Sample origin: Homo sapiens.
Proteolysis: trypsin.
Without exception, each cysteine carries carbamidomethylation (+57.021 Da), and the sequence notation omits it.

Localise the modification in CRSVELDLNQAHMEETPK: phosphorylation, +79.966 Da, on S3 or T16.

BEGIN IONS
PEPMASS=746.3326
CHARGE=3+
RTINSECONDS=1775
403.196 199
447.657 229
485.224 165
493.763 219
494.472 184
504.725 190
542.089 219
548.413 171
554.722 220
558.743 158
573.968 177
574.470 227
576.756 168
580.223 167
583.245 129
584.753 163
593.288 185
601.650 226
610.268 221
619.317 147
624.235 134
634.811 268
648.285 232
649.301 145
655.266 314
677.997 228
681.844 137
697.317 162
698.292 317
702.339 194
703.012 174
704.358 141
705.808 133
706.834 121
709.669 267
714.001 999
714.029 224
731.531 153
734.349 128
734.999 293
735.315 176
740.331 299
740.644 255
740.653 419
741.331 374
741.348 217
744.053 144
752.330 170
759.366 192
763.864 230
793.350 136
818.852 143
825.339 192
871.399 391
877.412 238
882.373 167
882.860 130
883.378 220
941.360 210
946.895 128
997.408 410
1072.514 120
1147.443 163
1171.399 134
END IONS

S3 is the modified position, so the peptide reads CRS[+79.9663]VELDLNQAHMEETPK. Fits S3, not T16: b10++ at 648.285, b6+ at 825.339 and y7+ at 871.399.

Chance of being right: 99%
Labelled peaks: b4-H3PO4+ 485.224; b11-H3PO4++ 634.811; b10++ 648.285; y12++ 706.834; y6+ 734.349; precursor-H2O+++ 740.331; precursor-NH3+++ 740.653; b12++ 752.330; b6+ 825.339; y7+ 871.399; b14++ 882.373; b15++ 946.895; b16++ 997.408